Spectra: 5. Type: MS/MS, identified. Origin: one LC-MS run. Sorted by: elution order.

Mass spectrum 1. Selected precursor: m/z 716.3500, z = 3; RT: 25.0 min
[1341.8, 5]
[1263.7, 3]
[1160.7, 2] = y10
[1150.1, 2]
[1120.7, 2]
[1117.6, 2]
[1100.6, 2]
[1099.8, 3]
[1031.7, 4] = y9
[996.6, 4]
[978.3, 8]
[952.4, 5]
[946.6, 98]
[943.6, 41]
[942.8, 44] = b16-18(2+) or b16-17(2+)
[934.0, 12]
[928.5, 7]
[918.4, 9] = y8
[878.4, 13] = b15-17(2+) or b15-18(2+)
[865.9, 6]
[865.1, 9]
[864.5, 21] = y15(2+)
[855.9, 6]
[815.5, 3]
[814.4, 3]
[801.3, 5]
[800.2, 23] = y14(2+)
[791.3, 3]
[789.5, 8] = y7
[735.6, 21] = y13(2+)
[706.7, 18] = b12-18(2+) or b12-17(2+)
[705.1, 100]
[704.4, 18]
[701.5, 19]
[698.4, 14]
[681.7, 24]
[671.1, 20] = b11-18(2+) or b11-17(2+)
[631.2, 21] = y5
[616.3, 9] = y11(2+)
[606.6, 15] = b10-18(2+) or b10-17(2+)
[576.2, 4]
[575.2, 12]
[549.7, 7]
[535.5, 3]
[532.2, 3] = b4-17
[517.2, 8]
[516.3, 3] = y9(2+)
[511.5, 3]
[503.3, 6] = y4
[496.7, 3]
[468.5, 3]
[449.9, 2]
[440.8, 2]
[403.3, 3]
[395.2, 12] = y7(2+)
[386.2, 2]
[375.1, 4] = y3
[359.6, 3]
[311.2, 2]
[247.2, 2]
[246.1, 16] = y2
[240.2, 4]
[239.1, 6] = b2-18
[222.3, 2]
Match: QKYEETHAELEASQKEAR 0.99
Precursor mass error: -0.4 ppm | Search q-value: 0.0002 | Measured neutral mass: 2146.028 Da

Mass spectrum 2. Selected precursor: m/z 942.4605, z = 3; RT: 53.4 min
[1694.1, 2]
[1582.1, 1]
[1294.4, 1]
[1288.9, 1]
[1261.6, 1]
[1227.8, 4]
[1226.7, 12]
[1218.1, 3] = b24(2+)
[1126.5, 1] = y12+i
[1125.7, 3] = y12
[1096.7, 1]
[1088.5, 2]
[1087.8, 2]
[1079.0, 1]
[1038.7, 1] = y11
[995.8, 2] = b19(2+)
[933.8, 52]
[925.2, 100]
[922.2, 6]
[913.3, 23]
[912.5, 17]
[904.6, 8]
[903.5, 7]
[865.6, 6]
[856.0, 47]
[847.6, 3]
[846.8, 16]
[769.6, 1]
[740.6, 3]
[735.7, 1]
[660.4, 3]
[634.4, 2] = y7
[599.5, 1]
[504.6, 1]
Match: HTLIIEGATKADSAEYSAMTTGGQSSAK 0.90
Precursor mass error: +1.7 ppm | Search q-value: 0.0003 | Measured neutral mass: 2824.360 Da

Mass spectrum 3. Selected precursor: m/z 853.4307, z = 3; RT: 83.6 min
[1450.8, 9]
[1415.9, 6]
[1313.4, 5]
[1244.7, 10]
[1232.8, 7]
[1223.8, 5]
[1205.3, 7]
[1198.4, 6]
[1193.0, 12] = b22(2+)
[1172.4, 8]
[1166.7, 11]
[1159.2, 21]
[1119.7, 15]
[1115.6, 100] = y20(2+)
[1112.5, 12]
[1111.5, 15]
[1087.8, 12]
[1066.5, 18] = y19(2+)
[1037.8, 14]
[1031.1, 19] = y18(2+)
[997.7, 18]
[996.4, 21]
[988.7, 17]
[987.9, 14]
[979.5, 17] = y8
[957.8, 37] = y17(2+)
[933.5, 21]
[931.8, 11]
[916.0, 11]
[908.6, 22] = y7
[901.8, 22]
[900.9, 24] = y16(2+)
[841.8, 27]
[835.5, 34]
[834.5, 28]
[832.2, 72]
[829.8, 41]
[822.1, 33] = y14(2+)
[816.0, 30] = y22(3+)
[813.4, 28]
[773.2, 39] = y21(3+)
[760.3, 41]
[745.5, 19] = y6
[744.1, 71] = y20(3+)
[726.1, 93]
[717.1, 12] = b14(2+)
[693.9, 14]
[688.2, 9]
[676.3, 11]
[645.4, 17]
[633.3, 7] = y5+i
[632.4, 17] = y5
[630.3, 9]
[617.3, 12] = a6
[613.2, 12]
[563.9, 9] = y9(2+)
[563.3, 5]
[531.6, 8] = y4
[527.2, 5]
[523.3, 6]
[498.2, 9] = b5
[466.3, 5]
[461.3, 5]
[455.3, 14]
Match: (ac)-AESPAFLSAKDEGSFAYLTIKDR 0.99
Precursor mass error: +0.1 ppm | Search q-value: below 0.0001 | Measured neutral mass: 2557.270 Da

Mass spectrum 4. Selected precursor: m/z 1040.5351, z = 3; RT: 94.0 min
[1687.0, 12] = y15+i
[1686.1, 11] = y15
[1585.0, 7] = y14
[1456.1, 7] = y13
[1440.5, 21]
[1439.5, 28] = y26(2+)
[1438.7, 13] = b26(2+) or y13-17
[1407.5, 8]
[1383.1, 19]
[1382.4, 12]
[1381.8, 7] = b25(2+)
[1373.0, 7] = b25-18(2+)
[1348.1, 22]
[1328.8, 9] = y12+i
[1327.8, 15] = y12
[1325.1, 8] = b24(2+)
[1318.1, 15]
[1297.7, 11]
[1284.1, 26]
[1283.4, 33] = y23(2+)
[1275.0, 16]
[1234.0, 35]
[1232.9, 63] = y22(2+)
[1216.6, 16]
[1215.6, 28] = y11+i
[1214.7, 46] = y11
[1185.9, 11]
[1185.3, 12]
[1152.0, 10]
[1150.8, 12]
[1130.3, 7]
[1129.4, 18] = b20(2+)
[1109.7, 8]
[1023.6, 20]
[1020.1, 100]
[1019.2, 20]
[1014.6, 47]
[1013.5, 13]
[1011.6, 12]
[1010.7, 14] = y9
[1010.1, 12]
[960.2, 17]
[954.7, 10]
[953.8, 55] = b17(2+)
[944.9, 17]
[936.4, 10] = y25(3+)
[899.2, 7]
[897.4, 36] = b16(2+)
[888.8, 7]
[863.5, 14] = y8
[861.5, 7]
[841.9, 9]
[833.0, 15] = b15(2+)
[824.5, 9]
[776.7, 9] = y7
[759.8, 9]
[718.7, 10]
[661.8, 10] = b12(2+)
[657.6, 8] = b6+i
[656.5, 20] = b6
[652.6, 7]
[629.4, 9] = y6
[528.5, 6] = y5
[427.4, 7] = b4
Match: LEALKTPGTWSHITEQIGM(ox)FSFTGLNPK 0.99
Precursor mass error: +1.2 ppm | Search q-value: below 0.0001 | Measured neutral mass: 3118.583 Da

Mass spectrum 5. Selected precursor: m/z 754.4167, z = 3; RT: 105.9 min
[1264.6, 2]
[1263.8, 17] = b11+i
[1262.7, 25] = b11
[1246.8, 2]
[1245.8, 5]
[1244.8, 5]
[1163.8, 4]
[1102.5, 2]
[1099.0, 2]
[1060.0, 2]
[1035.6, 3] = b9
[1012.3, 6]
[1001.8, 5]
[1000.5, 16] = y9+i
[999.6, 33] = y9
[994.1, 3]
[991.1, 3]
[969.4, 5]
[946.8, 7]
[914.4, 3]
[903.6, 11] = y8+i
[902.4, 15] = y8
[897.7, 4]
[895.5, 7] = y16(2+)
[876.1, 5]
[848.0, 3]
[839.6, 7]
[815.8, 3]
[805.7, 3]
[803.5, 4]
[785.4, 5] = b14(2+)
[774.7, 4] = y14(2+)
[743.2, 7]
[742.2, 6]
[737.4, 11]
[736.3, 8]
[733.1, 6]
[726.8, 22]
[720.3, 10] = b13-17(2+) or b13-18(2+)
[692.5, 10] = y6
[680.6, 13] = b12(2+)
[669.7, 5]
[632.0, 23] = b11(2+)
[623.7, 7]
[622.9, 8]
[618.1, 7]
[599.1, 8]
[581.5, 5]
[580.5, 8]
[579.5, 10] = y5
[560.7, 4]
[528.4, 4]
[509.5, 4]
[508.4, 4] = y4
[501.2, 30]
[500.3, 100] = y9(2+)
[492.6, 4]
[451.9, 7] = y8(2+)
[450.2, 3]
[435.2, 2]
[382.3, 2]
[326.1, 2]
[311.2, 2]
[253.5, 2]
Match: (pyro)-QKMTLESFSKVPPLIASFVR 0.99
Precursor mass error: -0.3 ppm | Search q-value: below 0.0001 | Measured neutral mass: 2260.228 Da

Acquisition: Digestion: trypsin. Fragment masses are of low resolution, good to about 0.5 m/z.